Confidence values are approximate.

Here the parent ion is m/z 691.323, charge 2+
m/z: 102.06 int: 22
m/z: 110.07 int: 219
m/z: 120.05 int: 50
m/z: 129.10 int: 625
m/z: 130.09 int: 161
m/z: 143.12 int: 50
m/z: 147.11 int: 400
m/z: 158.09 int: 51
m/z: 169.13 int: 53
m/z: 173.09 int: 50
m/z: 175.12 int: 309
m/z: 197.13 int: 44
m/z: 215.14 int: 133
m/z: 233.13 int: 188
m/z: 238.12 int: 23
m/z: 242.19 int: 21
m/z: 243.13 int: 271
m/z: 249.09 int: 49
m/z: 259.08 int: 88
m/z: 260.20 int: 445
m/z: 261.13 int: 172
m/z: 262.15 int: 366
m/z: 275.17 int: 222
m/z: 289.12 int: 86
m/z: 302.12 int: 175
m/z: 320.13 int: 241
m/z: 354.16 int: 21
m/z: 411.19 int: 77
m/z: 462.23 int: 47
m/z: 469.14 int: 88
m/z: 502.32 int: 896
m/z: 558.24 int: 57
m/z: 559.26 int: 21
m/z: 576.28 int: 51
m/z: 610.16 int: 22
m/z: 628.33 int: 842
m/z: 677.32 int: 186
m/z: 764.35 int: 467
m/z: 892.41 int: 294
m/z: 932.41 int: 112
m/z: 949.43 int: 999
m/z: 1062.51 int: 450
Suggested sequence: ATM(+15.99)LGQSTNAESR
P(correct): 99%
Modified residues: oxidation on M3; Elemental formula: C53H92N18O23S; Explained intensity: 46%; Precursor neutral mass: 1380.631 Da
Fragment matches:
m/z 175.12: y1 +R
m/z 262.15: y2 +S
m/z 462.23: y4 +AE
m/z 576.28: y5 +N
m/z 677.32: y6 +T
m/z 764.35: y7 +S
m/z 892.41: y8 +Q
m/z 949.43: y9 +G
m/z 1062.51: y10 +L
m/z 173.09: b2 +AT
m/z 320.13: b3 +M(+15.99)
m/z 158.09: y1-NH3
m/z 932.41: y9-NH3
m/z 302.12: b3-H2O
m/z 233.13: internal M(+15.99)L-CO
m/z 249.09: internal TM(+15.99)
m/z 261.13: internal M(+15.99)L
m/z 102.06: immonium E

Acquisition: Organism of origin: Arabidopsis thaliana. Sample conditions: strain: Col-0; material: roots; treatment: naphthyl acetic acid; dose: 5 µM; time: 3 days after treatment (17 days growth); medium: 0.3x Murashige and Skoog, 1% sucrose, liquid; extract: anti-GFP co-immunoprecipitation of crosslinked microsomes. The proteins had been digested by trypsin. Instrument of acquisition: Q Exactive.